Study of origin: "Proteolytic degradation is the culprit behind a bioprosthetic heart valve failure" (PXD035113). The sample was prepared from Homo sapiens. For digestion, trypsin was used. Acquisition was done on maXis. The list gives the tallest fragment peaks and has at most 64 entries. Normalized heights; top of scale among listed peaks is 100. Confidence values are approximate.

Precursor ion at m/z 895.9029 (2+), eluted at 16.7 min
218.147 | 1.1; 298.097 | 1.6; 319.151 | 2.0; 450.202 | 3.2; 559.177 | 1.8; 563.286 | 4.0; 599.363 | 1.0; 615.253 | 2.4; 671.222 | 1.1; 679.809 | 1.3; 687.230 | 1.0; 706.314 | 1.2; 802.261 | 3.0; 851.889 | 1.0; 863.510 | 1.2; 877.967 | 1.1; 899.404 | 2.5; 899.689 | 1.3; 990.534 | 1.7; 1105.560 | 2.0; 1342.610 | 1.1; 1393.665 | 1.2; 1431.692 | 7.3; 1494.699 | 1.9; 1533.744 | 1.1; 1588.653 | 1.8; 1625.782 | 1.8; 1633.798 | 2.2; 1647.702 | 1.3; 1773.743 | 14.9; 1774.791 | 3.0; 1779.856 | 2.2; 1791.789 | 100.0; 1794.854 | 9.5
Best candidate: C(+57.02)HTC(+57.02)QNGGTVILMDGK 0.90
Modified residues: carbamidomethylation on C1 and carbamidomethylation on C4
Precursor error: +0.2 ppm
Share of listed intensity explained: 7%
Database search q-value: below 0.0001
Precursor neutral mass: 1789.791 Da
Order taken from the database: C1-H2, T3-C4, G7-I11, M13-K16
Identified fragments: 298.097 b2; 450.202 y4; 559.177 b4; 563.286 y5; 687.230 b5; 990.534 y10